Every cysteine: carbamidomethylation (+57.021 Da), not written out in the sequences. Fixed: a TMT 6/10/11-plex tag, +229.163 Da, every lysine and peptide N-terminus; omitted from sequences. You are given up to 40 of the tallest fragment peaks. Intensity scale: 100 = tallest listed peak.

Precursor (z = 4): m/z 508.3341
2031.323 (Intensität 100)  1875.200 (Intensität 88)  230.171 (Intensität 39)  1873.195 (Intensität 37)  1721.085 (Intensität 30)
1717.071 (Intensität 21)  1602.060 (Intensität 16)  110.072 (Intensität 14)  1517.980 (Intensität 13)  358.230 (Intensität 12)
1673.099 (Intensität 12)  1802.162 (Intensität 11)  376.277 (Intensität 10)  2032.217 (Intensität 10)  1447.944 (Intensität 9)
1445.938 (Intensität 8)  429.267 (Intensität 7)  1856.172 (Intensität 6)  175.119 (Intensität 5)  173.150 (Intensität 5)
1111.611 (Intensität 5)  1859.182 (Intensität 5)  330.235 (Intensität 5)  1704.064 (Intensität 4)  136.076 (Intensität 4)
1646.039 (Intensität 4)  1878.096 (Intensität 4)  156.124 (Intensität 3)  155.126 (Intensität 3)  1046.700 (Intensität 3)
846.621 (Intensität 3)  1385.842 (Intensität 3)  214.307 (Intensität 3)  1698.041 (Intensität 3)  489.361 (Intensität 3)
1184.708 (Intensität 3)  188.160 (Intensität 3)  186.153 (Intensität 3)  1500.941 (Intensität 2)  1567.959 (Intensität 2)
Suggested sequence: QAPTKAEKIK, probable
Mods: only the fixed ones | Calculated mass: 2029.3071 Da | Mass error: +0.1 ppm | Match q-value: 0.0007 | From protein: Histone-lysine N-methyltransferase NSD2 (NSD2, O96028) | Protein's organism: Homo sapiens | Neutral mass: 2029.307 Da
Marked peaks: 376.28 -> y1, 489.36 -> y2, 846.62 -> y3, 1046.70 -> y5, 1602.06 -> y8, 1673.10 -> y9, 358.23 -> b1, 429.27 -> b2, 1184.71 -> b7, 330.24 -> a1, 230.17 -> whole tag

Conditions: Organism of origin: Homo sapiens. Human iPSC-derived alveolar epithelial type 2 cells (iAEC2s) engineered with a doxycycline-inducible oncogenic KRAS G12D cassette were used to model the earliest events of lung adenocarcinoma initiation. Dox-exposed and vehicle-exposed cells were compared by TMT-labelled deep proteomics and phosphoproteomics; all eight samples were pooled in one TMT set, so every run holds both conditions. Sample conditions: strain: iPSC line with NKX2-1 GFP and SFTPC tdTomato reporters; material: iPSC-derived alveolar epithelial type 2 cells; genotype: doxycycline-inducible KRAS G12D in AAVS1; extract: whole proteome; tmt mix: doxycycline vs vehicle. The proteins were cleaved with trypsin. Tandem mass spectra were obtained on Q Exactive HF-X. These are deconvoluted peaks, so an ion of higher charge, the precursor included, can appear at its 1+ m/z.